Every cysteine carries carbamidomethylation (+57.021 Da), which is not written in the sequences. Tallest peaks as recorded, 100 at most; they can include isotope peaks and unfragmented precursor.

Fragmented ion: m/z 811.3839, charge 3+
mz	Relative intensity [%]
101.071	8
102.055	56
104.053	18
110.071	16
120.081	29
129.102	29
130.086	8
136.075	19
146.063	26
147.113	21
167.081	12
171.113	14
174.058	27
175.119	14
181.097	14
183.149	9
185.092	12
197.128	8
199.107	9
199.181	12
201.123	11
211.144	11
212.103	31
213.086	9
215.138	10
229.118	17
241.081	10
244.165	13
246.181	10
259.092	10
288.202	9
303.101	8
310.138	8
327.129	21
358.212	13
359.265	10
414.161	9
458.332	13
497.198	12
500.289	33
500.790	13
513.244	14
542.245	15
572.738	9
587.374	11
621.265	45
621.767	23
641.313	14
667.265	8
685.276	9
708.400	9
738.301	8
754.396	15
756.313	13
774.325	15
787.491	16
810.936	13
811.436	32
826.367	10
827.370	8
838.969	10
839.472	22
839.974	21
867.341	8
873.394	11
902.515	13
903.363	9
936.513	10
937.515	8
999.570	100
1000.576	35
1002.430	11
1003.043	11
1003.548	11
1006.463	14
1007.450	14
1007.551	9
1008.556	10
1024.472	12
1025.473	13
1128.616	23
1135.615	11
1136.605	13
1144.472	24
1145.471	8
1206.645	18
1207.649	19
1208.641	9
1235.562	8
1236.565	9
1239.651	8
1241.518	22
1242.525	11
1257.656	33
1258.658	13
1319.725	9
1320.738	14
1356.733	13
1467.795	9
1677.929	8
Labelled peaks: 147.113 y1+ +K, 246.181 y2+ +V, 359.265 y3+ +L, 458.332 y4+ +V, 587.374 y5+ +E, 787.491 y7+ +SL, 902.515 y8+ +D, 999.570 y9+ +P, 500.289 y9++, 1128.616 y10+ +E, 1257.656 y11+ +E, 1356.733 y12+ +V, 174.058 b1+ +(ac)-M, 303.101 b2+ +E, 129.102 y1-H2O+, 130.086 y1-NH3+, 1239.651 y11-H2O+, 146.063 a1+, 327.129 internal PND, 414.161 internal PNDS, 542.245 internal PDSLE, 641.313 internal PDSLEV, 102.055 imm. E, 104.053 imm. M, 500.790 y9++ M+1, 1000.576 y9+ M+1, 1258.658 y11+ M+1
Interpretation: (ac)-MEPNDSTSTAVEEPDSLEVLVK
Certainty: secure, 99%
Modified residues: acetylation on the N-terminus
Chemical formula: C102H166N24O42S
Calculated mass: 2431.1312 Da
Precursor error: -0.6 ppm
Cleavages seen: 13 of 21
Protein match: Large proline-rich protein BAG6 (BAG6, P46379)
Residues: 1-22
Protein's organism: Homo sapiens

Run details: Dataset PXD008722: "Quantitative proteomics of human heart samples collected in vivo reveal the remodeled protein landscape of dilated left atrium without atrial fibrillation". The sample under study is from Homo sapiens. Sample details: material: right atrium biopsy; clinical group: mitral valve regurgitation; fraction: 3. For digestion, trypsin was used. The measurements used Q Exactive as the mass spectrometer and HCD for fragmentation.